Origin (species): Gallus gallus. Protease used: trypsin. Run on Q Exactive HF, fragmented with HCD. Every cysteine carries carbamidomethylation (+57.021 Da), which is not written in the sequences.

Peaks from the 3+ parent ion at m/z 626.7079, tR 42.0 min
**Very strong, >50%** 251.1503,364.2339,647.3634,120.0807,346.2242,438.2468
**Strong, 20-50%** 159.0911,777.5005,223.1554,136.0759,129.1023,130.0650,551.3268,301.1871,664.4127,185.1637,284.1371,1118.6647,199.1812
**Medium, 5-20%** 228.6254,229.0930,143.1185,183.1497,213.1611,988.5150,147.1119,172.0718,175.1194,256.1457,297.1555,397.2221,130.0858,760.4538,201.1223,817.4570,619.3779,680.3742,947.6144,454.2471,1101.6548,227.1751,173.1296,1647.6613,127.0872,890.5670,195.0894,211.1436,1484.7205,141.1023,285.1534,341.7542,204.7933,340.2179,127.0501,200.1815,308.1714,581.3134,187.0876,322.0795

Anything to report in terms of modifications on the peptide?
Nope.

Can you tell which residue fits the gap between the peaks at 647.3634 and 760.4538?
For a gap of 113.0904, the match is leucine or isoleucine (L/I), with residue mass 113.0841.

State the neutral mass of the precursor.
M = (m/z − 1.00728) × 3 = 1877.102 Da.

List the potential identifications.
HLIPWIGNGLLILHGPK (0.99)

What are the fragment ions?
- b2, 251.1503
- b3, 364.2339
- b5, 647.3634
- b3-H2O, 346.2242
- y4, 438.2468
- imm. W, 159.0911
- y7, 777.5005
- a2, 223.1554
- y1-H2O, 129.1023
- y5, 551.3268
- y3, 301.1871
- y6, 664.4127
- int PW, 284.1371
- y11, 1118.6647
- int LI-CO, 199.1812
- int GNG, 229.0930
- int IP-CO, 183.1497
- y1, 147.1119
- int GN, 172.0718
- int PW-CO, 256.1457
- int IPW, 397.2221
- y1-NH3, 130.0858
- b6, 760.4538
- b7, 817.4570
- y9, 947.6144
- int PWIG, 454.2471
- y11-NH3, 1101.6548
- int LI, 227.1751
- y8, 890.5670
- int HG, 195.0894
- int IP, 211.1436
- int IGN, 285.1534
- int LHG, 308.1714

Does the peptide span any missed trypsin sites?
It has none.

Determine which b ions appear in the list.
b2, b3, b5, b6 and b7.